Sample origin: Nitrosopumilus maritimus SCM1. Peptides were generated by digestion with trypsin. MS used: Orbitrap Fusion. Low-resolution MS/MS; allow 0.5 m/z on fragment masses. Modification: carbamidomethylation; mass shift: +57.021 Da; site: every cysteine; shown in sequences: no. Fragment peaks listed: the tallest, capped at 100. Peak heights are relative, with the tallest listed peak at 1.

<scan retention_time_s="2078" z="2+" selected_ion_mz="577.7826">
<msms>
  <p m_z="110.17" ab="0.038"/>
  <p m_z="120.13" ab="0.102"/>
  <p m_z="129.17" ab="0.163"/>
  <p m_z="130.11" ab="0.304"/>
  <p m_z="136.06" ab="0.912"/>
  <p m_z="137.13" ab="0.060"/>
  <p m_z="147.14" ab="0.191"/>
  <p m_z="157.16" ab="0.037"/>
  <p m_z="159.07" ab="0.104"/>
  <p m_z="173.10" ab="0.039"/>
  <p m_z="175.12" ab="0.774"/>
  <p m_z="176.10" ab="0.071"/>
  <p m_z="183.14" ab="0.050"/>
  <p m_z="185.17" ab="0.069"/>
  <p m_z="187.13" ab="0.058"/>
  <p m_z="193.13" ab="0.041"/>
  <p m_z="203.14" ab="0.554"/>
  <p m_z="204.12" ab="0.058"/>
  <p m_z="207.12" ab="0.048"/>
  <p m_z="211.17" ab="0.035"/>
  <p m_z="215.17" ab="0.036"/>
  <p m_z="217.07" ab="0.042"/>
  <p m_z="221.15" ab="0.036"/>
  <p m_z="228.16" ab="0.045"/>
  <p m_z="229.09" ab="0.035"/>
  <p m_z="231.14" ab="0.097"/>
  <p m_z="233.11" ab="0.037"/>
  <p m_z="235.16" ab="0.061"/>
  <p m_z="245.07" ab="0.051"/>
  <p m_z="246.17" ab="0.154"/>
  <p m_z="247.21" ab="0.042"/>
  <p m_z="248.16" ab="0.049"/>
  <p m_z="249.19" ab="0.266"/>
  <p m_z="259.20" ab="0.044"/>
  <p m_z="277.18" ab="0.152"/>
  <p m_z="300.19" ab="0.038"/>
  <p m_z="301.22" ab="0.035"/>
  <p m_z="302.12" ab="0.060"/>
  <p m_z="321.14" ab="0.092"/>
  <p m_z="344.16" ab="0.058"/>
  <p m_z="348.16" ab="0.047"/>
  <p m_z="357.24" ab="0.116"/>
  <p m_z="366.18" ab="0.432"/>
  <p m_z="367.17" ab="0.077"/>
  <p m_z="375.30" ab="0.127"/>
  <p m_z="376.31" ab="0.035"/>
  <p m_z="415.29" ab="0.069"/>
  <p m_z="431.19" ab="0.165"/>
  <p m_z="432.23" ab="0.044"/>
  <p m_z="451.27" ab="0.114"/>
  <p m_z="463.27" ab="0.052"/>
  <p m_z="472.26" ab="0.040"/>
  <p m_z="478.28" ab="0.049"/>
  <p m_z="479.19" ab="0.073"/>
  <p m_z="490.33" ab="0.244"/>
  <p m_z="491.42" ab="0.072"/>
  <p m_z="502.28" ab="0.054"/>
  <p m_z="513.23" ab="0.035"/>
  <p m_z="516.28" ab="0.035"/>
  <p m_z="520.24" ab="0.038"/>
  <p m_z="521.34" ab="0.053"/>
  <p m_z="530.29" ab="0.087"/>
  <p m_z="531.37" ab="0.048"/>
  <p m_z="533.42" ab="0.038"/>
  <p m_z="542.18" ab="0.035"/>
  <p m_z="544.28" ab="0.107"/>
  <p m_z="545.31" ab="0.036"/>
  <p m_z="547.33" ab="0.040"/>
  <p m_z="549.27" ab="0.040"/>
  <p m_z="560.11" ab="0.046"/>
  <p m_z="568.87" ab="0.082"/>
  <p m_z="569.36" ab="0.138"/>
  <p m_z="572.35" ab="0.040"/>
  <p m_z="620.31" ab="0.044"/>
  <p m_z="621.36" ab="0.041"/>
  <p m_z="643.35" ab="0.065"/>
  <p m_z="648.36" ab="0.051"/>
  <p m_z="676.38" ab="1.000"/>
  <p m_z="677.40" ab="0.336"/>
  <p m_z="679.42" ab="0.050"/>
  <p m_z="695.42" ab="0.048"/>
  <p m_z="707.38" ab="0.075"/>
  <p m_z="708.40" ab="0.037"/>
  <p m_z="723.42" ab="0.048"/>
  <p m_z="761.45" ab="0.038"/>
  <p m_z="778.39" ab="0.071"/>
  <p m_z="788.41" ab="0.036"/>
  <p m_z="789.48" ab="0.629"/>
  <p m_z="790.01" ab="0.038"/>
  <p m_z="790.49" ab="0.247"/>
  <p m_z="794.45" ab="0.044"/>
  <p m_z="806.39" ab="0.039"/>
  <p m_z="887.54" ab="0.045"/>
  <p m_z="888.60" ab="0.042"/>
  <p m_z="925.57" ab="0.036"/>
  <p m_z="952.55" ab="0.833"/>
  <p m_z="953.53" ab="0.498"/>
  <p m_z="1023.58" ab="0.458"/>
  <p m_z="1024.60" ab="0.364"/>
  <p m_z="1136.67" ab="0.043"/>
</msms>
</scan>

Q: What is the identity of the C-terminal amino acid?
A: K, lysine.

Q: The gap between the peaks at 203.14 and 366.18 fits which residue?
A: Observed 163.04, residue mass 163.06, matched to tyrosine (Y).

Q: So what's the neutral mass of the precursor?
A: Multiplying (m/z − 1.00728) by 2 gives a neutral mass of 1153.551 Da.

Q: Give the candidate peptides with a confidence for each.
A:
1) MAYLWDEVK 99%

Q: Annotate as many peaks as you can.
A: 676.38 -> y5; 136.06 -> immonium Y; 952.55 -> y7; 175.12 -> a2; 789.48 -> y6; 203.14 -> b2; 953.53 -> y7+i; 1023.58 -> y8; 366.18 -> b3; 1024.60 -> y8+i; 677.40 -> y5+i; 130.11 -> y1-NH3; 490.33 -> y4; 147.14 -> y1; 129.17 -> y1-H2O; 246.17 -> y2; 375.30 -> y3; 357.24 -> y3-H2O; 451.27 -> a4; 159.07 -> immonium W; 568.87 -> precursor-H2O^2; 367.17 -> b3+i; 479.19 -> b4; 491.42 -> y4+i; 185.17 -> b2-H2O; 348.16 -> b3-H2O; 472.26 -> y4-H2O; 376.31 -> y3+i